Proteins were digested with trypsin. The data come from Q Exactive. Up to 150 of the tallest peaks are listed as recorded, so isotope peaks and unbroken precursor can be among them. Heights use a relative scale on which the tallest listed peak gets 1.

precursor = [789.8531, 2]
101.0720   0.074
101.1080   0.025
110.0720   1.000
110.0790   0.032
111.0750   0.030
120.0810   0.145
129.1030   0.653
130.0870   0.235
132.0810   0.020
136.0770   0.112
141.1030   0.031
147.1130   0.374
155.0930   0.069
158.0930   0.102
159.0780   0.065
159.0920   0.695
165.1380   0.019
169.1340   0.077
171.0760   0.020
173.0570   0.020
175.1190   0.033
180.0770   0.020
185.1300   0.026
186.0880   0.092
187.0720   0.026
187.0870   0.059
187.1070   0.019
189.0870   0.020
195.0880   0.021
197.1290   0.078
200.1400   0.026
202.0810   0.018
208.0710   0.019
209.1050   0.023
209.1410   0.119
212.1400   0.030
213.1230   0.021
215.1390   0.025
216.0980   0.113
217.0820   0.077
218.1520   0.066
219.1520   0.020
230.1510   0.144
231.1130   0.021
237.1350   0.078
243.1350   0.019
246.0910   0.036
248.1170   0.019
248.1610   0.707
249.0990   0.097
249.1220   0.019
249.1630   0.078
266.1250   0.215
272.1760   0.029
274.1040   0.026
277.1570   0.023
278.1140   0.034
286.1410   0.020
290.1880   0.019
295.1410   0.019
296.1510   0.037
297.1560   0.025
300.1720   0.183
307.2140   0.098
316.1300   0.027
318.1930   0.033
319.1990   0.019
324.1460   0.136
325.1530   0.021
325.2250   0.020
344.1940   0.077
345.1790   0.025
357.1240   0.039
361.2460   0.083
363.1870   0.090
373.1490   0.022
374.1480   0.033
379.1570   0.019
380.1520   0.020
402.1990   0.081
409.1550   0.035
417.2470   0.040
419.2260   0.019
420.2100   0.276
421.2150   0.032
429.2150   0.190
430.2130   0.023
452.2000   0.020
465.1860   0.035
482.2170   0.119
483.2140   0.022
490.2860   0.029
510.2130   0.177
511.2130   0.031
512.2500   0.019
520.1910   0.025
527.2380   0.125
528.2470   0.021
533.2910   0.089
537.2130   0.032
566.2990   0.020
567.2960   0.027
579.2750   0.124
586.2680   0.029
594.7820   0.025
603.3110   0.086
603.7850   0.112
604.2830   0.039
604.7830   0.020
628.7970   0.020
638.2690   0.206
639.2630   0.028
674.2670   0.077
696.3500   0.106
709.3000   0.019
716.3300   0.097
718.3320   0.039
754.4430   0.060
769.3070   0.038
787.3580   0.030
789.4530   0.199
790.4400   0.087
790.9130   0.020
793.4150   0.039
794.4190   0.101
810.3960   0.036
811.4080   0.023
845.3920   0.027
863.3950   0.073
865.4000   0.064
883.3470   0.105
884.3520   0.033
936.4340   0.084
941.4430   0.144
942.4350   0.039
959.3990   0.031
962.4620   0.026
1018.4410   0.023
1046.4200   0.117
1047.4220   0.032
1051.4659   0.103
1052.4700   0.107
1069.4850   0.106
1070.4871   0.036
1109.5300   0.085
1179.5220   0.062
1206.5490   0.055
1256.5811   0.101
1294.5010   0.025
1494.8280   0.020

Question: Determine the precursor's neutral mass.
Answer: Subtract 1.00728 from the m/z and multiply the result by 2: 1577.692 Da.

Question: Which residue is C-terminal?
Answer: Lysine [K].

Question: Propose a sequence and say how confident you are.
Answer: DAWHQMNYIGDTK (99%)

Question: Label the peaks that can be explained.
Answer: 110.07: imm(H); 248.16: y2; 159.09: imm(W); 129.10: y1-H2O; 147.11: y1; 420.21: y4; 130.09: y1-NH3; 266.13: int. HQ; 638.27: b5; 510.21: b4; 230.15: y2-H2O; 941.44: y8; 324.15: int. WH; 482.22: a4; 1046.42: b8; 603.79: y10^2+; 136.08: imm(Y); 1052.47: y9-NH3; 696.35: y6; 1069.49: y9; 883.35: b7; 363.19: y3; 533.29: y5; 402.20: y4-H2O; 249.16: y2 iso1; 217.08: int. DT; 101.07: imm(Q); 159.08: a2; 1206.55: y10; 604.28: y10^2+ iso1; 769.31: b6; 296.15: int. WH-CO; 1070.49: y9 iso1; 246.09: int. MN; 810.40: y7; 409.16: int. MNY; 278.11: int. NY; 884.35: b7 iso1; 374.15: int. QMN; 537.21: int. QMNY; 1047.42: b8 iso1; 421.22: y4 iso1; 511.21: b4 iso1; 111.08: imm(H) iso1; 187.07: b2; 274.10: int. GDT; 345.18: y3-H2O; 594.78: y10-H2O^2+; 101.11: imm(K); 277.16: int. YI; 373.15: b3; 189.09: int. DT-CO; 173.06: int. GD; 604.78: y10^2+ iso2; 286.14: int. IGD

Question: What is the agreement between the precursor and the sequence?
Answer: Computed m/z 789.8539, giving -1.0 ppm error.

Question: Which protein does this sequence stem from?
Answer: NADH dehydrogenase [ubiquinone] 1 alpha subcomplex subunit (nuo13.4, V5ILI8), residues 97 to 109.